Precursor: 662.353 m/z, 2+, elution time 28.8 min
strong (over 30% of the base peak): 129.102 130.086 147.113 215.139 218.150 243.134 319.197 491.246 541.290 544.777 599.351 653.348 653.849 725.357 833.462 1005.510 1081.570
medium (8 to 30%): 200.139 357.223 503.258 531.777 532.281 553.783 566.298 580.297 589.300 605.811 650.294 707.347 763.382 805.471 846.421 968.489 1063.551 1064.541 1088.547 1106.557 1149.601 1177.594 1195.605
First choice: LELSRPHGDTAK
ID confidence: 99%
Mods: none | Molecular formula: C56H94N18O19 | Theoretical neutral mass: 1322.6943 Da | Source protein: Gamma-glutamyl hydrolase (GGH, Q92820) | Measured neutral mass: 1322.691 Da
What each peak is:
y1-H2O+ 129.102
y1-NH3+ 130.086
y1+ 147.113
y2-H2O+ 200.139
a2+ 215.139
y2+ 218.150
b2+ 243.134
y3+ 319.197
internal-LSR 357.223
y5+ 491.246
b9++ 503.258
y10-H2O++ 532.281
y10++ 541.290
b10-H2O++ 544.777
b10++ 553.783
b11-H2O++ 580.297
b11++ 589.300
b5+ 599.351
y11++ 605.811
prec-H2O++ 653.348
prec-H2O++ M+1 653.849
y7-H2O+ 707.347
y7+ 725.357
a7+ 805.471
b7+ 833.462
y9+ 968.489
b9+ 1005.510
y10-NH3+ 1064.541
y10+ 1081.570
b10-H2O+ 1088.547
b10+ 1106.557
a11+ 1149.601
b11+ 1177.594

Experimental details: Species: Homo sapiens. The spectra were recorded with HCD fragmentation.